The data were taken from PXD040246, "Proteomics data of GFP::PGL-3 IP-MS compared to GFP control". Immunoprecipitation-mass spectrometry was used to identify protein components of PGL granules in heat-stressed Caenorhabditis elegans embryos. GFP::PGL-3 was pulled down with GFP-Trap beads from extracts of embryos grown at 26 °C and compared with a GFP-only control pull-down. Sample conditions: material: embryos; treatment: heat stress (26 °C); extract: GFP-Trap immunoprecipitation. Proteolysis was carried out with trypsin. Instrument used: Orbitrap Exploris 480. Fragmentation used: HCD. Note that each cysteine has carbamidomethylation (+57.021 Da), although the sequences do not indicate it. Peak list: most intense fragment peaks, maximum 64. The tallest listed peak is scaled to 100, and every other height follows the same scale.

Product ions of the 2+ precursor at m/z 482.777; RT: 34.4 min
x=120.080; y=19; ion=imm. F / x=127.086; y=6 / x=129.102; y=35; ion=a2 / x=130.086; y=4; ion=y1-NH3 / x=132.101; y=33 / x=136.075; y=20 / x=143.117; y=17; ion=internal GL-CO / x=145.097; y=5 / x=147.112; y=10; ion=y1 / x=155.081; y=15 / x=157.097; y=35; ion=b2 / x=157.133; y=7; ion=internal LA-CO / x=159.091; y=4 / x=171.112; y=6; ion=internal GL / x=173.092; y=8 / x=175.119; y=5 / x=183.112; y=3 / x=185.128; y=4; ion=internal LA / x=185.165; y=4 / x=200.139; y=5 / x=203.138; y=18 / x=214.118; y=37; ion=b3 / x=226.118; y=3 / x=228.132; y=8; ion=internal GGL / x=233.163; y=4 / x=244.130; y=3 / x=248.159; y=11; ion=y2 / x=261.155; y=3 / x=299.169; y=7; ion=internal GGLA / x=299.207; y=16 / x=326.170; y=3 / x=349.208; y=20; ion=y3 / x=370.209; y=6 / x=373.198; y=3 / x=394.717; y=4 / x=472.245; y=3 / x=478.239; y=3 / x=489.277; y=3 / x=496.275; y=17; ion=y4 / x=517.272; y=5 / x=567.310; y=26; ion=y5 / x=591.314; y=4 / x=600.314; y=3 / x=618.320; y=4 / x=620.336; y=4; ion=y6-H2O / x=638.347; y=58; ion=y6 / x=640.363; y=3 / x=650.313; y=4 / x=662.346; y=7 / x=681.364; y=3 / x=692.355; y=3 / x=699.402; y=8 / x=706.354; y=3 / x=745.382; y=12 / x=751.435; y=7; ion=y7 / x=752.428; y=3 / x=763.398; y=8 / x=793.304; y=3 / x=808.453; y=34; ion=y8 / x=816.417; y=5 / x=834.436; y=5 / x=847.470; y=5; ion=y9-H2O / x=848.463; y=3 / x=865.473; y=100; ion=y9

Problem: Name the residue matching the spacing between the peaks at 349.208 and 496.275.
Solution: The gap amounts to 147.067; the matching residue is phenylalanine (F) at residue mass 147.068.

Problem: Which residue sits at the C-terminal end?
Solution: Lysine, i.e. K.

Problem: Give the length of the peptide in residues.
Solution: Its length is 10 residues.

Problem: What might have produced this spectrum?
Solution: VGGLAAFTTK (confident, 99%)

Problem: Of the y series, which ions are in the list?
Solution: y1, y2, y3, y4, y5, y6, y7, y8 and y9.

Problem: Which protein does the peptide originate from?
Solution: DNA polymerase delta catalytic subunit (F10C2.4, P90829), residues 968 to 977.